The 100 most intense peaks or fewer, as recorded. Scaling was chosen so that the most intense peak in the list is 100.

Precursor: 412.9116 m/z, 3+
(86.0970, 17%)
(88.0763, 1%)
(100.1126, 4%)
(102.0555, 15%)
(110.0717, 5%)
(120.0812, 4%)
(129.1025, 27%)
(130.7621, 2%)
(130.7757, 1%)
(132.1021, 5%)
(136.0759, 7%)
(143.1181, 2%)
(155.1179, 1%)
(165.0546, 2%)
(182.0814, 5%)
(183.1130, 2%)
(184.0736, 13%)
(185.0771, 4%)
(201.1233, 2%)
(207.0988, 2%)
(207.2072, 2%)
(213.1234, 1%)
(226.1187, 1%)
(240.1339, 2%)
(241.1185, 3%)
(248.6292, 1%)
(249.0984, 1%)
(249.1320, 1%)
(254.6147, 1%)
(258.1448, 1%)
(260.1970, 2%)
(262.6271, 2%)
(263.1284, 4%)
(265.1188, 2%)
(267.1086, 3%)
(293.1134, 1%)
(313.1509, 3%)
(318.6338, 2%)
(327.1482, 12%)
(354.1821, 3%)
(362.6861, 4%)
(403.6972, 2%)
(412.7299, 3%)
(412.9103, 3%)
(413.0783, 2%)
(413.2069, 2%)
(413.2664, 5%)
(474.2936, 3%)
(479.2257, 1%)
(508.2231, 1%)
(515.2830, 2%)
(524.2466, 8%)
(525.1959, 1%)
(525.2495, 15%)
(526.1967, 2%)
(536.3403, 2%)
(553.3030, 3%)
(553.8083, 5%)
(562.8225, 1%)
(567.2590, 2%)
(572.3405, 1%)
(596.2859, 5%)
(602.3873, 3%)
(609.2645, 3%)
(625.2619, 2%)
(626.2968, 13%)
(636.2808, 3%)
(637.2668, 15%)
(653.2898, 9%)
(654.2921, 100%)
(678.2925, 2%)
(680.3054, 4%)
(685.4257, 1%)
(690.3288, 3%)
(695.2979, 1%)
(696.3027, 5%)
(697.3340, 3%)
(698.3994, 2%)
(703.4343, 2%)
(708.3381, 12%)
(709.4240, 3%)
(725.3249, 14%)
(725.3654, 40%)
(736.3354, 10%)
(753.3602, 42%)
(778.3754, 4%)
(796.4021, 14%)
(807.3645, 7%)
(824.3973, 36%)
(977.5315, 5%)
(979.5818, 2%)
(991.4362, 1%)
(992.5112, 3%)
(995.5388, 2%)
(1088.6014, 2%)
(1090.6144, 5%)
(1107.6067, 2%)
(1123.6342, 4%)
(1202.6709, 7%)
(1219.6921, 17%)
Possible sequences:
  KEYLTKVDKL	good, 90%
Intensity explained: 12% | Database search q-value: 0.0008 | Protein match: Clathrin heavy chain 1 (CLTC, Q00610) | Organism: Homo sapiens
Assignments: 86.0970: L/I immonium, 102.0555: E immonium, 132.1021: y1, 136.0759: Y immonium, 240.1339: b2-H2O, 241.1185: b2-NH3, 258.1448: b2, 260.1970: y2, 412.9103: precursor^3, 474.2936: y4, 602.3873: y5, 685.4257: y6-H2O, 703.4343: y6, 977.5315: b8, 979.5818: y8, 1088.6014: b9-NH3, 1090.6144: y9-H2O

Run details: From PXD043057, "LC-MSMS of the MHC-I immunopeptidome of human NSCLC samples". Species: Homo sapiens. Recorded for this sample: material: lung tumor tissue; clinical group: non-small cell lung carcinoma; extract: MHC class I immunoprecipitation (W6/32), eluted peptides. Digestion: none; peptides measured without protease treatment. Spectra from orbitrap.